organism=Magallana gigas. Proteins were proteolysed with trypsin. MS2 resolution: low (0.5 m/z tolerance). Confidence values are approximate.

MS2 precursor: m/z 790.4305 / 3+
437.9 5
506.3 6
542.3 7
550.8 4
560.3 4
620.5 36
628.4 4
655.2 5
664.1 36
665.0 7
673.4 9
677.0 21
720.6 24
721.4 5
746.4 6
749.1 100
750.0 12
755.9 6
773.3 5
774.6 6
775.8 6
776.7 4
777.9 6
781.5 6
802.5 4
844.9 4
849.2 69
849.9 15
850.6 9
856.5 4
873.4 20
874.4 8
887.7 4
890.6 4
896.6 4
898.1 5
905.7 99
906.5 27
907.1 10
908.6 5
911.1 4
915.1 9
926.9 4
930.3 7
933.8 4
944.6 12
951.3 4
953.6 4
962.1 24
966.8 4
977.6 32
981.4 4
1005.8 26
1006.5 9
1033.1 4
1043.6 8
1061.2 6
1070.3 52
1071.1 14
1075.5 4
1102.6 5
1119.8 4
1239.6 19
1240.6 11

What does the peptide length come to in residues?
Peptide length = 21 residues.

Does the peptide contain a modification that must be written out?
No, none to report.

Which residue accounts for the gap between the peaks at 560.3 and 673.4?
A difference of 113.1 is observed; it matches leucine or isoleucine (L/I), residue mass 113.1.

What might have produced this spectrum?
MVESLLEAGLPEIIKENLSQR
Confidence: 0.99

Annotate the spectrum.
542.3: b5-H2O; 560.3: b5; 664.1: y11++; 673.4: b6; 720.6: y12++; 746.4: y6; 749.1: y13++; 802.5: b7; 849.2: y15++; 873.4: b8; 905.7: y16++; 962.1: y17++; 1005.8: y18++; 1043.6: b10; 1070.3: y19++; 1119.8: y20++

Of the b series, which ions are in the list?
b5, b6, b7, b8 and b10.